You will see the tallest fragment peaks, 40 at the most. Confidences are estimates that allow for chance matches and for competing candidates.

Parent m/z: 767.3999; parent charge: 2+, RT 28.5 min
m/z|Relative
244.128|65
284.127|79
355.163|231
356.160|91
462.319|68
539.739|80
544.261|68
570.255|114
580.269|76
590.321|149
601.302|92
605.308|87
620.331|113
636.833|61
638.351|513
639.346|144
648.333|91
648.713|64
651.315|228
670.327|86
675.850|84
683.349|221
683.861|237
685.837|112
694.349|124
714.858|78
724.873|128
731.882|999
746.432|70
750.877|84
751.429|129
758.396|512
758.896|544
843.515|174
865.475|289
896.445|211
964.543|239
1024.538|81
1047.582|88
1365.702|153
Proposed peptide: APADNTVNIKTFDK
P(correct): 0.99
PTMs: none; Formula: C67H108N18O23; Mass error: +1.2 ppm; Explained intensity: 73%; Bond coverage: 10 of 13; Measured neutral mass: 1532.785 Da; Specificity: one end was not made by the enzyme
Assigned peaks: 244.128 -> y_2-H2O | 355.163 -> b_4 | 570.255 -> b_6 | 590.321 -> y_10^2 | 620.331 -> y_5-H2O | 636.833 -> b_12^2 | 638.351 -> y_5 | 651.315 -> b_7-H2O | 683.349 -> y_12^2 | 685.837 -> b_13-NH3^2 | 694.349 -> b_13^2 | 731.882 -> y_13^2 | 751.429 -> y_6 | 758.396 -> prec-H2O^2 | 758.896 -> prec-NH3^2 | 865.475 -> y_7 | 896.445 -> b_9 | 964.543 -> y_8 | 1024.538 -> b_10 | 1047.582 -> y_9-H2O | 1365.702 -> y_12

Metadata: Proteins were proteolysed with trypsin. Acquired on maXis.